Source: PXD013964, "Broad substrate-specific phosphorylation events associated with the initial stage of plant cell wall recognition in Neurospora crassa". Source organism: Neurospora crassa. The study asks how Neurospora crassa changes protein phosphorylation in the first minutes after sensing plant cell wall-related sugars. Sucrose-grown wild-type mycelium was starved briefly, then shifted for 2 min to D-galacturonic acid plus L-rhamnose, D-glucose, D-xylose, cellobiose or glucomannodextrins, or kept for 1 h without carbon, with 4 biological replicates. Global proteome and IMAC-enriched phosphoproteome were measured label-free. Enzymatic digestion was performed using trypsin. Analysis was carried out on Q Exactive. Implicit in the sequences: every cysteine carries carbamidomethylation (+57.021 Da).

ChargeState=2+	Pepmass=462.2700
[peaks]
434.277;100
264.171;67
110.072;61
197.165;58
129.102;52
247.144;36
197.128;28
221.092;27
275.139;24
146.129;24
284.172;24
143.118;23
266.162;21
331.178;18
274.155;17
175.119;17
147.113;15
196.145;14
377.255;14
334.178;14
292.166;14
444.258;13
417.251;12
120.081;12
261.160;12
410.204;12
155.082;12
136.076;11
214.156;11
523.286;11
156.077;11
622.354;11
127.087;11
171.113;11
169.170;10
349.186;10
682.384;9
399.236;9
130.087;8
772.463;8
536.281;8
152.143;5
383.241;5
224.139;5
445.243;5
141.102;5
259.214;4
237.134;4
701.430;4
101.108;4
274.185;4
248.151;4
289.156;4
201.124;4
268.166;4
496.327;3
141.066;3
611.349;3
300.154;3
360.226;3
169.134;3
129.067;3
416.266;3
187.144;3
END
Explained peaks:
147.113	y1
284.172	y2
383.241	y3
496.327	y4
611.349	y5
682.384	y6
129.102	y1-H2O
130.087	y1-NH3
266.162	y2-H2O
224.139	b2-H2O
410.204	b4-H2O
523.286	b5-H2O
622.354	b6-H2O
214.156	a2
101.108	immonium K
110.072	immonium H
Assignment: QLADLVHK
Conf.: secure
Competing matches: nothing close
Monoisotopic mass: 922.5236 Da
Intensity explained: 26%
Bond coverage: 6 of 7
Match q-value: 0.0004
Protein match: Glycine cleavage system P protein (NCU02475, Q7SG89)
Residues: 329-336
Taxon: Neurospora crassa